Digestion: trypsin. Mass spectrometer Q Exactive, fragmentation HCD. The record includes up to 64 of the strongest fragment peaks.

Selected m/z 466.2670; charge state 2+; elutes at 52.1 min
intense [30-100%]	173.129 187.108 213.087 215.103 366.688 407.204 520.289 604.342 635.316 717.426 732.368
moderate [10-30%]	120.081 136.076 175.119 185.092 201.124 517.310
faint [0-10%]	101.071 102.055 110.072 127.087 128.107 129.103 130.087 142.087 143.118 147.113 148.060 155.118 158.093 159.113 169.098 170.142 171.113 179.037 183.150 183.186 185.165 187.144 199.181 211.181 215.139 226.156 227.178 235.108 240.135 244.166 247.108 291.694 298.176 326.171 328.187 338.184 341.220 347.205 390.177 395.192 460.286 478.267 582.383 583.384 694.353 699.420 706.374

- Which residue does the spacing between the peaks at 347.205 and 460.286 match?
  The gap amounts to 113.081; the matching residue is leucine or isoleucine (L/I) at residue mass 113.084.

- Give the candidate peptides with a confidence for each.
  DVLSGLTAR
Match confidence: very high

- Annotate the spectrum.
  158.09 is y1-NH3; 175.12 is y1; 187.11 is a2; 215.10 is b2; 328.19 is b3; 347.21 is y3; 460.29 is y4; 517.31 is y5; 604.34 is y6; 699.42 is y7-H2O; 717.43 is y7

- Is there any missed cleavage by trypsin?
  No.

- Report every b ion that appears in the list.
  b2 and b3.